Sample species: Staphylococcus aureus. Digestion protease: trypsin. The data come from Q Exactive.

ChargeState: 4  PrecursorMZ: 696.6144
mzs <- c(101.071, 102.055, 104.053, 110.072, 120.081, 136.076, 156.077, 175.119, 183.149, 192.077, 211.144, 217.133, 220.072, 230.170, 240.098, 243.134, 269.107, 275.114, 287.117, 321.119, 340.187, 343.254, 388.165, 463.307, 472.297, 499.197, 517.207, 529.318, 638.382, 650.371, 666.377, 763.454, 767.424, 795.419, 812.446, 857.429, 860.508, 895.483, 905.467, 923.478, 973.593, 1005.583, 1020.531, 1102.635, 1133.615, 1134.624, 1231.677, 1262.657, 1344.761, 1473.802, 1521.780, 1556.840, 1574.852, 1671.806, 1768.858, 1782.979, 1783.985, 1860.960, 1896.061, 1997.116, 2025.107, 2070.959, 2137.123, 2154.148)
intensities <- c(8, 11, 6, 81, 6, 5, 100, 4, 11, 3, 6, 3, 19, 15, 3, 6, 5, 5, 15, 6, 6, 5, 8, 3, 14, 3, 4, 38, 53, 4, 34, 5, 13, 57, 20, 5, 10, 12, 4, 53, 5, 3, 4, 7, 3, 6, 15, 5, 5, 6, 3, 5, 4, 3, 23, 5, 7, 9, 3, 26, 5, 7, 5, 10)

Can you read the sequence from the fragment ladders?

Neutral precursor mass: 2782.428 Da, from m/z 696.6144 at charge 4+.

y series (read from the C-terminus; start 19.018, water plus a proton):
y1 156.077: +137.059 = H
y2 287.117: +131.040 = M
y3 388.165: +101.048 = T
y4 517.207: +129.042 = E
y? 1521.780: +1004.573 = an open gap
y? 1860.960: +339.180 = an open gap
The gap from the last y ion to the whole peptide (MH+) is 922.48, which corresponds to an open gap

Start at 1.007 (a proton) and follow the b series from the N-terminus:
b1 343.254: +342.247 = L/I with the terminal +229.16
b2 472.297: +129.043 = E
b3 529.318: +57.021 = G
b4 666.377: +137.059 = H
b5 795.419: +129.042 = E
b6 923.478: +128.059 = Q
b7 1020.531: +97.053 = P
b8 1133.615: +113.084 = L/I
b9 1262.657: +129.042 = E
b11 1782.979: +520.322 = maybe K(+229.16) + Y; order not shown
b12 1896.061: +113.082 = L/I
b13 2025.107: +129.046 = E
b14 2154.148: +129.041 = E

The complement of y 517.207 lies 113.09 from b 2154.148: L/I

Sequence with mass gaps: (+229.16)-LEGHEQPLE[520.322]LEELETMH. Each L may be isoleucine.

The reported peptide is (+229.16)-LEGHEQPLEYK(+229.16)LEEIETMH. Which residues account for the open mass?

520.322 = YK(+229.16) (calculated 520.321)
Whole peptide: calculated 2782.425 Da, measured 2782.428.

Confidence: near certain
Ion assignments:
156.077 y1
110.072 imm(H)
795.419 b5
923.478 b6
638.382 a4
529.318 b3
666.377 b4
1997.116 a13
230.170 tag ion
287.117 y2
472.297 b2
767.424 a5
895.483 a6
183.149 internal PL-28
102.055 imm(E)
2154.148 b14
860.508 internal PLEYK(+229.16)
1860.960 y13
388.165 y3
101.071 imm(Q)
1783.985 b11 13C
104.053 imm(M)
211.144 internal PL
340.187 internal PLE
243.134 internal LE
973.593 internal PLEYK(+229.16)L
1782.979 b11
763.454 internal LEYK(+229.16)
1262.657 b9
2025.107 b13
136.076 imm(Y)
343.254 b1
269.107 y2-18
2137.123 b14-17
905.467 b6-18
1020.531 b7
517.207 y4
650.371 internal EYK(+229.16)
1521.780 y10
1896.061 b12
1133.615 b8
499.197 y4-18